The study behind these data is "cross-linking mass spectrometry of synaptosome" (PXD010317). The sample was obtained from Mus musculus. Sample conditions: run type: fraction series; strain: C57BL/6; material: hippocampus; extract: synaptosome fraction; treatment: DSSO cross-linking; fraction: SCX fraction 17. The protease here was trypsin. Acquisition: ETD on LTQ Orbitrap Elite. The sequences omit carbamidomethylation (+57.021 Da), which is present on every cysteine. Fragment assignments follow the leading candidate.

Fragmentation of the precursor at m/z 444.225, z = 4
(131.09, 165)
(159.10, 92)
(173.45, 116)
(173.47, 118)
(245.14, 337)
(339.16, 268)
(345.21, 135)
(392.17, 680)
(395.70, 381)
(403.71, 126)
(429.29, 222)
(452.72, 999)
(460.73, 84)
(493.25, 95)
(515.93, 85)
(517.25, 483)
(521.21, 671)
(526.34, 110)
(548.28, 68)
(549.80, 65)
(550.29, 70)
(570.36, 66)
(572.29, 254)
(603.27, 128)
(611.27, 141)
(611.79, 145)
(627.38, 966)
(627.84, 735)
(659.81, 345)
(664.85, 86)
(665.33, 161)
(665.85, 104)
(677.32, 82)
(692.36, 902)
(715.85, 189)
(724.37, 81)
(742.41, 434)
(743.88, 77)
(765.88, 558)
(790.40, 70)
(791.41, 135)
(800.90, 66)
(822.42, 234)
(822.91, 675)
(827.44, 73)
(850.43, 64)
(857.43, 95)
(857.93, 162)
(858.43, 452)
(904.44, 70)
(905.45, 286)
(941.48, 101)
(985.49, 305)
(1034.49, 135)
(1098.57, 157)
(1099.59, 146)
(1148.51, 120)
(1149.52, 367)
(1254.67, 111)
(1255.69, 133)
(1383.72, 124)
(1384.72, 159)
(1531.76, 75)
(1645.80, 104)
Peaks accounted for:
z1 +K	131.09
z2 +N	245.14
z3 +M(+15.99)	392.17
z4 +E	521.21
z5 +R	677.32
z5++	339.16
z6 +L	790.40
z6++	395.70
z7 +N	904.44
z7++	452.72
z8++ +E	517.25
z9 +D	1148.51
z10++ +G	603.27
z12++ +KP	715.85
z14+++ +LV	548.28
c3 +DLV	345.21
c5 +KP	570.36
c6 +G	627.38
c7 +D	742.41
c9 +EN	985.49
c9++	493.25
c10 +L	1098.57
c10++	549.80
c11 +R	1254.67
c11++	627.84
c12 +E	1383.72
c12++	692.36
c13++ +M(+15.99)	765.88
c14++ +N	822.91
z6+H	791.41
z7+H	905.45
z8+H	1034.49
z9+H	1149.52
c10++ 13C	550.29
c12 13C	1384.72
Top hit: DLVKPGDENLREM(+15.99)NK
Confidence in the match: 99%
Modified residues: oxidation on M13 | Calculated mass: 1772.8727 Da | Share of listed intensity explained: 73% | Cleavages seen: 12 of 14 | Order not fixed by the main ion series: L2-V3, K4-P5